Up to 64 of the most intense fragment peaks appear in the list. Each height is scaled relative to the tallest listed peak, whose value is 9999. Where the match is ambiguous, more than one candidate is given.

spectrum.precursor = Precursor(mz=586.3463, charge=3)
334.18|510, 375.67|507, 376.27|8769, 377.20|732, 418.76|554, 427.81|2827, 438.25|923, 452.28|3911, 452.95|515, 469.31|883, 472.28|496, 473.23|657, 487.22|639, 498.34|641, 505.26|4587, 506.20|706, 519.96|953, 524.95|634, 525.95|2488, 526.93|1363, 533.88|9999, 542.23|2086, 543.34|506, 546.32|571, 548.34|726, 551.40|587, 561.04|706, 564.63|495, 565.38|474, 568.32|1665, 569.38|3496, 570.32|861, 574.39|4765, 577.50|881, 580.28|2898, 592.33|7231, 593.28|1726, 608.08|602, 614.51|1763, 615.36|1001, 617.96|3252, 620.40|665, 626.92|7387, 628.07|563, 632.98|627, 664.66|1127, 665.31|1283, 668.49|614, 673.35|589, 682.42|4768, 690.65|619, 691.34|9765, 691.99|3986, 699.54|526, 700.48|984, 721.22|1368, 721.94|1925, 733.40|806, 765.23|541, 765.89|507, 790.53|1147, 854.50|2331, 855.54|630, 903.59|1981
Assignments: 376.27 y1 +K[TMT6plex], 592.33 y3 +SE, 691.34 y4 +V, 854.50 y5 +Y, 427.81 y5++, 700.48 y10++, 733.40 b4, 790.53 b5 +G, 903.59 b6 +I, 452.28 b6++, 533.88 b7++ +Y, 673.35 y4-H2O, 682.42 b10-H2O++, 505.26 y2 or b2, 574.39 b8-H2O++ or y3-H2O, 617.96 b9-H2O++ or y9-H2O++, 626.92 y9++ or b9++, 580.28 p-H2O+++, 377.20 y1 M+1, 593.28 y3 M+1, 855.54 y5 M+1
Candidate peptides:
#1 K[TMT6plex]FLDGIYVSEK[TMT6plex]	high, 95%
PTMs: a TMT 6/10/11-plex tag on K1 and a TMT 6/10/11-plex tag on K11; Molecular formula: C77[13C]8H135N15[15N]2O22; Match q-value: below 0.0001; From protein: Large ribosomal subunit protein uL6 (RPL9, P32969); Position in protein: 174-184; Residues whose order the peaks leave open: F2-D4, S9-E10

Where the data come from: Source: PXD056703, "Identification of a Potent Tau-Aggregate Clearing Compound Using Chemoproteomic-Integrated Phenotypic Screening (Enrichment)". Organism of origin: Homo sapiens. Experimental condition: strain: SH-SY5Y; material: cell lysate; extract: streptavidin enrichment of probe-labelled proteins. Protease for the digest: trypsin. The instrument was Orbitrap Fusion Lumos, and the fragmentation method was CID. Low-resolution MS/MS; allow 0.5 m/z on fragment masses.